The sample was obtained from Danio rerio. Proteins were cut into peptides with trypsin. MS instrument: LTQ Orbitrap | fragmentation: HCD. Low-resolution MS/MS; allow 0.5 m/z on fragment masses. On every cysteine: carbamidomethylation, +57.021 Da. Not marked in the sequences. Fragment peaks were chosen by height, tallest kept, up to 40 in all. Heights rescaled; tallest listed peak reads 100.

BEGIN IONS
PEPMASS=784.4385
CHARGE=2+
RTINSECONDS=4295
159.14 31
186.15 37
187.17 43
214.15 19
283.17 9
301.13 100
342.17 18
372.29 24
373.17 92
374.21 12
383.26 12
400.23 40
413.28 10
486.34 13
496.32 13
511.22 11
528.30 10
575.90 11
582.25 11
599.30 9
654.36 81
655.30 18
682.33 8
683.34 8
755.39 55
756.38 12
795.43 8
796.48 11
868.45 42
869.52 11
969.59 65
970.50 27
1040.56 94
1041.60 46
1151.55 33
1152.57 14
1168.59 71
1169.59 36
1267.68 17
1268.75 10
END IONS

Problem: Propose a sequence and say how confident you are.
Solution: SVNVQATITPALPEK
Conf.: 0.99

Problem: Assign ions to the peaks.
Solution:
373.17,y(3) +PEK
486.34,y(4) +L
654.36,y(6) +PA
755.39,y(7) +T
868.45,y(8) +I
969.59,y(9) +T
1040.56,y(10) +A
1168.59,y(11) +Q
1267.68,y(12) +V
187.17,b(2) +SV
301.13,b(3) +N
400.23,b(4) +V
528.30,b(5) +Q
599.30,b(6) +A
575.90,y(11)-H2O^2
283.17,b(3)-H2O
383.26,b(4)-NH3
511.22,b(5)-NH3
582.25,b(6)-NH3
682.33,b(7)-H2O
795.43,b(8)-H2O
796.48,b(8)-NH3
159.14,a(2)
372.29,a(4)
374.21,y(3) M+1
655.30,y(6) M+1
756.38,y(7) M+1
869.52,y(8) M+1
970.50,y(9) M+1
1041.60,y(10) M+1
1169.59,y(11) M+1
1268.75,y(12) M+1

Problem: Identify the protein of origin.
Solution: Vitellogenin 6 precursor (vtg6, A0A8M1NG90), residues 824 to 838 (other genes whose proteins hold it: 4).